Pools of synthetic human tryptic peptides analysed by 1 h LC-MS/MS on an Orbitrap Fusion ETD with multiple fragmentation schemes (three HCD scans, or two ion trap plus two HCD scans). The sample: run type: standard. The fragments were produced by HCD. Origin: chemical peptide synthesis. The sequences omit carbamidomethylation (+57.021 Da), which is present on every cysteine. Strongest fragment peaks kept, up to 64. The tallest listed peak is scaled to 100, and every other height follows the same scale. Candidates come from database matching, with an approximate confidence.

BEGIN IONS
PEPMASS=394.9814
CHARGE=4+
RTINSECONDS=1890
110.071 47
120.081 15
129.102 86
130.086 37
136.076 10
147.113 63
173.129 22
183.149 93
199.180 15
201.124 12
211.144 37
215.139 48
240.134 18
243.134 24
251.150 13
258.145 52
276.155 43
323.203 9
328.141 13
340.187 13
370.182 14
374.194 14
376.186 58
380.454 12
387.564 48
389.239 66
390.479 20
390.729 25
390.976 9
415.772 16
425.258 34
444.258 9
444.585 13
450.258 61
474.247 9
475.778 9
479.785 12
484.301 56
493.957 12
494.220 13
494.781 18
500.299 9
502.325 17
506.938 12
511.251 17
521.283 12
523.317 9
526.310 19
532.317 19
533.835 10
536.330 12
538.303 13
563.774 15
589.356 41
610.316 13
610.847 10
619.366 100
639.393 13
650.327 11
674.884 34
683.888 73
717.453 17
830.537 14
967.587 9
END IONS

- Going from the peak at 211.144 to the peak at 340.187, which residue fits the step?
  Here the gap is 129.043, a match for glutamate (E) with its residue mass of 129.043.

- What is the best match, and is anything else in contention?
  PLEGNVHLKSLIEK
Confidence in the match: near certain

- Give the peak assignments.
  y1 = 147.113; y2 = 276.155; y3 = 389.239; y4 = 502.325; y5 = 589.356; y6 = 717.453; y7 = 830.537; y7^2 = 415.772; y8 = 967.587; y8^2 = 484.301; y8^3 = 323.203; y9^2 = 533.835; y11^2 = 619.366; y12^2 = 683.888; y13^3 = 493.957; b2 = 211.144; b3 = 340.187; b5 = 511.251; b6 = 610.316; b7^2 = 374.194; b9^2 = 494.781; b10^2 = 538.303; y1-18 = 129.102; y1-17 = 130.086; y2-18 = 258.145; y11-17^2 = 610.847; y12-18^2 = 674.884; b5-17 = 494.220; a2 = 183.149; p-18^4 = 390.479; p-17^4 = 390.729; p^3 = 526.310; int(SL-28) = 173.129; int(SL) = 201.124; int(LE-28) = 215.139; int(LE) = 243.134; int(HL) = 251.150; imm(H) = 110.071; p-17^4 isotope = 390.976

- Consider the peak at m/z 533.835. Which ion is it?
  The signal at m/z 533.835 corresponds to y9^2, namely the last 9 residues (VHLKSLIEK), charge 2+.

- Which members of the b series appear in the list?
  b2, b3, b5, b6, b7, b9 and b10.

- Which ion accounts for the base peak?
  m/z: 619.366 | Ion: y11^2 | Description: the last 11 residues (GNVHLKSLIEK), charge 2+

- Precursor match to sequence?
  The theoretical m/z is 394.9819, which gives an error of -1.2 ppm.